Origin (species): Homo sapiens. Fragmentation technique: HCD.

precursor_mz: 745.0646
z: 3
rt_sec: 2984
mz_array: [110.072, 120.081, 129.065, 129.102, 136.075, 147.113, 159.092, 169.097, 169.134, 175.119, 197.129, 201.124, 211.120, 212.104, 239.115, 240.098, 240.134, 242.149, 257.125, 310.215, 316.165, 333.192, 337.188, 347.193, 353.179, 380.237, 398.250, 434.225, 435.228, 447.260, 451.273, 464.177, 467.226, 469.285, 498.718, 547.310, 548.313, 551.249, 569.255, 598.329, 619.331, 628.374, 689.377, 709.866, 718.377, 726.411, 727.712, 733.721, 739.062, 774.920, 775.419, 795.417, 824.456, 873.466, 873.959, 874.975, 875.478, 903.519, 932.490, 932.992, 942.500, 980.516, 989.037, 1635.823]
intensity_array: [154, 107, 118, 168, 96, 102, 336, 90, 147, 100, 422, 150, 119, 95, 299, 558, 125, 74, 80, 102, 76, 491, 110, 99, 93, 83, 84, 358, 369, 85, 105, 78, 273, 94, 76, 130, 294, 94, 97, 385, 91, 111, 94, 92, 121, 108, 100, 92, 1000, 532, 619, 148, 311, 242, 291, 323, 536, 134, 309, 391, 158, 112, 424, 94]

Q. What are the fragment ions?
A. imm. H (110.072), y1-H2O+ (129.102), y1+ (147.113), imm. W (159.092), internal PV-CO (169.134), internal PV (197.129), internal TV (201.124), b2-H2O+ (239.115), b2-NH3+ (240.098), internal QL (242.149), b2+ (257.125), y2-NH3+ (316.165), y2+ (333.192), b3-NH3+ (353.179), b4-H2O+ (467.226), b5-NH3+ (569.255), y11-NH3++ (709.866), y11++ (718.377), precursor-H2O+++ (739.062), y12++ (774.920), y12++ iso1 (775.419), y6+ (795.417), y13++ (824.456), b15-H2O++ (873.466), b15-NH3++ (873.959), y14++ (874.975), y14++ iso1 (875.478), y15++ (932.490), y15++ iso1 (932.992), y16-NH3++ (980.516), y16++ (989.037)

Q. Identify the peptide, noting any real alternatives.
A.
1. QQLDTVLQLNERPVEHWK | 0.99

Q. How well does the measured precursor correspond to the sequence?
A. The calculated value is m/z 745.0623, and the resulting error is +3.1 ppm.